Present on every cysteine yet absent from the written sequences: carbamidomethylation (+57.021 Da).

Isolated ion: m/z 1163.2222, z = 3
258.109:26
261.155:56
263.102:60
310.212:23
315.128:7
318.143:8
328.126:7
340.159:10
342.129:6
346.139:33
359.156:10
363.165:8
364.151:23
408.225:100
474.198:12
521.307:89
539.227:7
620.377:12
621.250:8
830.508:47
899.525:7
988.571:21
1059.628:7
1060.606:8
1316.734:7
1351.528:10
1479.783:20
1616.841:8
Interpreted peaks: 258.109 internal QE; 261.155 y3; 263.102 b2; 310.212 internal PLV; 315.128 internal QEG; 340.159 internal GGPQ; 346.139 b3-H2O; 359.156 internal TQE; 363.165 internal QSF; 364.151 b3; 408.225 y4; 474.198 b4-H2O; 521.307 y5; 620.377 y6; 621.250 b5; 830.508 y8; 988.571 y10; 1059.628 y11; 1316.734 y13; 1479.783 y14; 1616.841 y15
Candidate: DFTQEGGPQSFIYDASQHYQEAGTPLVIFGGK (fairly confident, 90%)
Mods: none
Calculated monoisotopic mass: 3486.6368 Da
Precursor error: +2.3 ppm
Intensity explained: 92%
Bonds covered: 13 of 31
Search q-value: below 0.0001
Residues whose order the peaks leave open: D1-F2, Q4-E5, G6-Q17, Q20-E21, G23-T24, P25-L26, G30-K32

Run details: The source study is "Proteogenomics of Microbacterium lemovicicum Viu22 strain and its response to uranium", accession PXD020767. Taxon: Microbacterium sp. LEw-1055. Proteins were cut into peptides with trypsin. The data come from Q Exactive HF.